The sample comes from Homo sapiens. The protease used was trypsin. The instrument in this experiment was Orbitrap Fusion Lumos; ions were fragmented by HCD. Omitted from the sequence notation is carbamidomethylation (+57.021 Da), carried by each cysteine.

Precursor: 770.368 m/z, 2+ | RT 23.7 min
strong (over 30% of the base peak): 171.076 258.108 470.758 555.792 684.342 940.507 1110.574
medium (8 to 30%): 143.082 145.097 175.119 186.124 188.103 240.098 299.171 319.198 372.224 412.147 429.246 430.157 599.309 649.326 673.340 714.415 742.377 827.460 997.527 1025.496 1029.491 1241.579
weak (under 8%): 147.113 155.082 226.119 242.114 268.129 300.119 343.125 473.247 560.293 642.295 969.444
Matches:
#1 GDP[Oxidation]GSP[Oxidation]GP[Oxidation]P[Oxidation]GPAGIATK, probability 0.70
Fragment assignments:
internal P[Oxidation]G-CO: 143.08
y1: 147.11
internal GP: 155.08
internal P[Oxidation]G: 171.08
internal GPA: 226.12
a3: 258.11
internal P[Oxidation]GP: 268.13
y3: 319.20
b4: 343.13
b5-H2O: 412.15
b5: 430.16
y10++: 470.76
y12++: 555.79
y13++: 599.31
y15++: 684.34
y8: 714.42
y9: 827.46
y10: 940.51
y11: 997.53
y12: 1110.57